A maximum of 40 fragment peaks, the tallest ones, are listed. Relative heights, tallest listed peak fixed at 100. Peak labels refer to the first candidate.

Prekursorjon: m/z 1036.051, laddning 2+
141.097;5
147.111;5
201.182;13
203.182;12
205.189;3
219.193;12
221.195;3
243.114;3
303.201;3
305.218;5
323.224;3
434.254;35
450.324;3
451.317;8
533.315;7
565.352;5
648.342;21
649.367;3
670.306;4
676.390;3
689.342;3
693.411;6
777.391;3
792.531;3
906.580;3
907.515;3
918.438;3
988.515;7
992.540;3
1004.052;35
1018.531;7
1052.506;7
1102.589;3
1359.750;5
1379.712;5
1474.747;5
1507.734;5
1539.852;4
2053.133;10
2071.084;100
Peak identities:
451.317	y1
565.352	y2
693.411	y3
434.254	b1
533.315	b2
648.342	b3
777.391	b4
1052.506	b6
676.390	y3-NH3
1359.750	y9-CH4SO
2071.084	precursor
Shortlist:
1. (itraq8)-EVDEQM(ox)LNVQNK(itraq8)	99%
Modified residues: an iTRAQ 8-plex tag on the N-terminus, oxidation on M6 and an iTRAQ 8-plex tag on K12
Elemental formula: C73[13C]14H147N23[15N]2O30S
Explained intensity: 53%
Precursor neutral mass: 2070.087 Da
Order taken from the database: Q5-M6, L7-V9

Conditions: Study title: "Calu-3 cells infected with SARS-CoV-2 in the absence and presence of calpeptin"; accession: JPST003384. The sample analysed here came from Homo sapiens. Recorded for this sample: strain: Calu-3; material: cells. Proteins were digested with trypsin. Acquisition was done on TripleTOF 5600.